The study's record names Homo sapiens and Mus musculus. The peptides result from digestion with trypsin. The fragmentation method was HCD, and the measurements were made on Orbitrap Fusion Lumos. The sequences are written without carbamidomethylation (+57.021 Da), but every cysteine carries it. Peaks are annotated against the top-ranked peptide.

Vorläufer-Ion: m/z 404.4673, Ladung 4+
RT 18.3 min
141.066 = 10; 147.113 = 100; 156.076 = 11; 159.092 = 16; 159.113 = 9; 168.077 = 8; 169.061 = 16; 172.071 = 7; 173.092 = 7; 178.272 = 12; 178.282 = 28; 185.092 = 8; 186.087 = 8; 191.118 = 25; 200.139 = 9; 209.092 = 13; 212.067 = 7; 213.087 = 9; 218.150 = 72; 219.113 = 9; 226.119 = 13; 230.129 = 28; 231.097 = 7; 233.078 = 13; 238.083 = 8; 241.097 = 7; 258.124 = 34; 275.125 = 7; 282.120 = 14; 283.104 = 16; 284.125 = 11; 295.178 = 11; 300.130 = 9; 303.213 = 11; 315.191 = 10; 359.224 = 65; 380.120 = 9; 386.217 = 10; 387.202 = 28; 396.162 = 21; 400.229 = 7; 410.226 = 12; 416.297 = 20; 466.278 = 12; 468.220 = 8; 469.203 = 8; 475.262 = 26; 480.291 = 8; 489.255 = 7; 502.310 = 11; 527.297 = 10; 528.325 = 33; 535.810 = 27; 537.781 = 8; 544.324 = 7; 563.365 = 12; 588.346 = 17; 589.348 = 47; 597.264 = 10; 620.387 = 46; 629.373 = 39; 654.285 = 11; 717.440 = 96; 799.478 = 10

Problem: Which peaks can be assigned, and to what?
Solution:
- y1, 147.11
- y6, 717.44
- y6^2, 359.22
- y5, 620.39
- y9-17^2, 535.81
- b4-18, 396.16
- y3, 416.30
- b3-17, 283.10
- b2-17, 169.06
- b3-18, 282.12
- y4, 563.37
- y2, 303.21
- y3-17^2, 200.14
- b3, 300.13
- b2, 186.09
- b2-18, 168.08
- y8^2, 480.29
- y9^2, 544.32
- GN internal, 172.07

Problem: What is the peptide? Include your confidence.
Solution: {"QGNNNQNKPGFLRK": "very high"}

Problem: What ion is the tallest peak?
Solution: For m/z 147.113, the assignment is y1: the last residue (K), charge 1+.

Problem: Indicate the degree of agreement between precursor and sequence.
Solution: +0.9 ppm, based on a calculated m/z of 404.4669.